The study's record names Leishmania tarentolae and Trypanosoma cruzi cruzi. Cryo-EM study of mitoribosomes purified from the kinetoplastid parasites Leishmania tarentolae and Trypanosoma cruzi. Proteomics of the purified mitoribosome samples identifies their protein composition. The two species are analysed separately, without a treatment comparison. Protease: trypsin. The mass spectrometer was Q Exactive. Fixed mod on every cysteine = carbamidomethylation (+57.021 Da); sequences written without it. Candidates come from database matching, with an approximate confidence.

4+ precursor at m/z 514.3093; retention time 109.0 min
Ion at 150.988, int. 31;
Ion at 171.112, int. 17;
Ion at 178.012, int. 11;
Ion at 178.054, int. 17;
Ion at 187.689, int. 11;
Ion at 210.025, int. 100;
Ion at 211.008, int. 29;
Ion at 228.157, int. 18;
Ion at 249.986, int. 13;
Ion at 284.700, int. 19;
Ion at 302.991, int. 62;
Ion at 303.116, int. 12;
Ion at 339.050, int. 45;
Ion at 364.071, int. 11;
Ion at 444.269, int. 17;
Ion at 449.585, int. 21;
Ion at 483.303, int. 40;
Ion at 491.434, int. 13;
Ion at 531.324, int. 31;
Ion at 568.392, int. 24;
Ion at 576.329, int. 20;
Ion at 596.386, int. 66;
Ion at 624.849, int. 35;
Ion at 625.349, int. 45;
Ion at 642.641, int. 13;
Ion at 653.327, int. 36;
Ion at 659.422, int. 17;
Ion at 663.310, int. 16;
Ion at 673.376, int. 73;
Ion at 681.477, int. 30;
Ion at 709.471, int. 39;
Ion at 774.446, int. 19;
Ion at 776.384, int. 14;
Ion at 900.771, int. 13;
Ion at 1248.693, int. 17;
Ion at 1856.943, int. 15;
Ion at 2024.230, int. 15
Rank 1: VRNLLLPPTYLDKGSIVR
Conf.: very high
PTMs: none
Chemical formula: C94H160N26O25
Calculated monoisotopic mass: 2053.2048 Da
Share of listed intensity explained: 46%
Cleavages seen: 9 of 17
Measured neutral mass: 2053.208 Da
Fragment assignments:
Ion at 150.988, int. 31 = ?;
Ion at 171.112, int. 17 = ?;
Ion at 178.012, int. 11 = ?;
Ion at 178.054, int. 17 = ?;
Ion at 187.689, int. 11 = ?;
Ion at 210.025, int. 100 = ?;
Ion at 211.008, int. 29 = ?;
Ion at 228.157, int. 18 = ?;
Ion at 249.986, int. 13 = ?;
Ion at 284.700, int. 19 = ?;
Ion at 302.991, int. 62 = ?;
Ion at 303.116, int. 12 = ?;
Ion at 339.050, int. 45 = ?;
Ion at 364.071, int. 11 = ?;
Ion at 444.269, int. 17 = y8 2+;
Ion at 449.585, int. 21 = ?;
Ion at 483.303, int. 40 = b4;
Ion at 491.434, int. 13 = ?;
Ion at 531.324, int. 31 = y5;
Ion at 568.392, int. 24 = a5;
Ion at 576.329, int. 20 = y10 2+;
Ion at 596.386, int. 66 = b5;
Ion at 624.849, int. 35 = y11 2+;
Ion at 625.349, int. 45 = y11 2+ M+1;
Ion at 642.641, int. 13 = ?;
Ion at 653.327, int. 36 = ?;
Ion at 659.422, int. 17 = y6;
Ion at 663.310, int. 16 = ?;
Ion at 673.376, int. 73 = y12 2+;
Ion at 681.477, int. 30 = a6;
Ion at 709.471, int. 39 = b6;
Ion at 774.446, int. 19 = y7;
Ion at 776.384, int. 14 = ?;
Ion at 900.771, int. 13 = ?;
Ion at 1248.693, int. 17 = y11;
Ion at 1856.943, int. 15 = ?;
Ion at 2024.230, int. 15 = ?